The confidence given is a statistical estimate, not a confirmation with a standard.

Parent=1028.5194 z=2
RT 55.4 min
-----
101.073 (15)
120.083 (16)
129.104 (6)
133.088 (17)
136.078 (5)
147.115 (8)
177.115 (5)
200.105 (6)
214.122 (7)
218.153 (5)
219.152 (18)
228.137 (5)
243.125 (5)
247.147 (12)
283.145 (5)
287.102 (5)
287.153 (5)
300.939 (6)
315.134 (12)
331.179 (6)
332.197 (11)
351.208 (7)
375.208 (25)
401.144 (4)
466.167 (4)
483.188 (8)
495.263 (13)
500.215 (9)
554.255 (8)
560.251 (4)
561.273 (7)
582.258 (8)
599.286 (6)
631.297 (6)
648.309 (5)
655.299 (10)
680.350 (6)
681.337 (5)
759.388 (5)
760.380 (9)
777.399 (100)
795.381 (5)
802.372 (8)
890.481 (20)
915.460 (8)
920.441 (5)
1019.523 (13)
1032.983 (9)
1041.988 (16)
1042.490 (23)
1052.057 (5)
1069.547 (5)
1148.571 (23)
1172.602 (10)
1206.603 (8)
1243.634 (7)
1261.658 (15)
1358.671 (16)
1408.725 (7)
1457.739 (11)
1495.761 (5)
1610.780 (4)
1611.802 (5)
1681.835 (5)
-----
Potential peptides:
1) FVQADSFIEELPGQYNAK (prob. 99%)
Calculated mass: 2054.9949 Da | Precursor mass error: +14.3 ppm | Share of listed intensity explained: 62% | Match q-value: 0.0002 | Protein match: ABC transporter ATP-binding protein (RAK27_05745, A0AAW9K797) | Residues: 466-483 | Protein's organism: Carnobacterium maltaromaticum | Observed mass: 2055.024 Da
Explained peaks: imm(Q) (101.073), imm(F) (120.083), y(1)-H2O (129.104), imm(Y) (136.078), y(1) (147.115), int QA (200.105), y(2) (218.153), a(2) (219.152), int VQ (228.137), b(2) (247.147), int PGQ (283.145), int QAD (315.134), y(3) (332.197), b(3) (375.208), y(4) (495.263), int PGQYN (560.251), b(5) (561.273), b(6) (648.309), y(6) (680.350), y(7)-NH3 (760.380), y(7) (777.399), b(7) (795.381), y(8) (890.481), y(9) (1019.523), y(10) (1148.571), y(11)-H2O (1243.634), y(11) (1261.658), b(12)-H2O (1358.671), y(12) (1408.725), y(13) (1495.761), y(14) (1610.780), y(15) (1681.835)

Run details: Recorded for this sample: material: bacterial cells; medium: meat simulation medium; time: exponential growth phase. Proteolysis was carried out with trypsin. Tandem mass spectra were obtained on Q Exactive HF-X by means of HCD fragmentation.